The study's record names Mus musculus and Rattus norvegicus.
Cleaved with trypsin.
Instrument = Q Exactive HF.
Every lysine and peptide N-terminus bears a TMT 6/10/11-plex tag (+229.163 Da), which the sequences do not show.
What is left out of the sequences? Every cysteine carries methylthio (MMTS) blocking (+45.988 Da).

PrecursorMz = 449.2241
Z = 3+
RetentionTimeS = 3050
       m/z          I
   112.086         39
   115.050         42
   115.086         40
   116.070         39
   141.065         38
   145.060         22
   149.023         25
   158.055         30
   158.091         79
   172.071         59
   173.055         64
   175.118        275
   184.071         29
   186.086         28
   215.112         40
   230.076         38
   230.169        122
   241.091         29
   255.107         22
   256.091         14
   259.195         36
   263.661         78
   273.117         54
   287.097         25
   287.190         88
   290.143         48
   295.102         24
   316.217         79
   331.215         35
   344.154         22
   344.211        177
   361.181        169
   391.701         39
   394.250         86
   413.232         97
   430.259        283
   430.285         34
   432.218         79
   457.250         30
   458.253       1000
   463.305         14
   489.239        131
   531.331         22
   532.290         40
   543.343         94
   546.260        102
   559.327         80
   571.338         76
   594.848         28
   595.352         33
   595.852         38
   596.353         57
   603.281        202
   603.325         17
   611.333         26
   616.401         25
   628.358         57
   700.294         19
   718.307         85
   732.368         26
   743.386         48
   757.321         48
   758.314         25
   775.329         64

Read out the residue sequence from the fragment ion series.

The precursor appears at m/z 449.2241 with charge 3+; its neutral mass is 1344.650 Da.

y series, C-terminal end first, starting from the mass of water plus a proton (19.018):
y1 175.118: +156.100 = R
y2 290.143: +115.025 = D
y3 361.181: +71.038 = A
y4 432.218: +71.037 = A
y5 489.239: +57.021 = G
y6 546.260: +57.021 = G
y7 603.281: +57.021 = G
y8 718.307: +115.026 = D
y9 775.329: +57.022 = G
End of the y ladder to MH+: 570.33 = an unread stretch

b-ion ladder, read starting at the N-terminus, from a single proton (1.007):
b1 287.190: +286.183 = G with the terminal +229.16
b2 344.211: +57.021 = G
b3 458.253: +114.042 = N
b4 571.338: +113.085 = L/I
b5 628.358: +57.020 = G
b6 743.386: +115.028 = D

Result: GGNIGDGGGAADR, 1344.658 Da (calculated). These steps cannot tell L from I.

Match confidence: 0.99
What each peak is: 112.086 is Imm-R-NH3 | 115.050 is int. GG | 145.060 is int. GD-CO | 158.091 is y1-NH3 | 172.071 is int. GN | 173.055 is int. GD | 175.118 is y1 | 186.086 is int. GGA | 230.076 is int. GDG | 230.169 is whole tag | 259.195 is a1 | 273.117 is y2-NH3 | 287.097 is int. GDGG | 287.190 is b1 | 290.143 is y2 | 316.217 is a2 | 344.154 is y3-NH3 | 344.211 is b2 | 361.181 is y3 | 430.259 is a3 | 432.218 is y4 | 458.253 is b3 | 489.239 is y5 | 543.343 is a4 | 546.260 is y6 | 571.338 is b4 | 603.281 is y7 | 611.333 is b5-NH3 | 628.358 is b5 | 700.294 is y8-H2O | 718.307 is y8 | 743.386 is b6 | 757.321 is y9-H2O | 775.329 is y9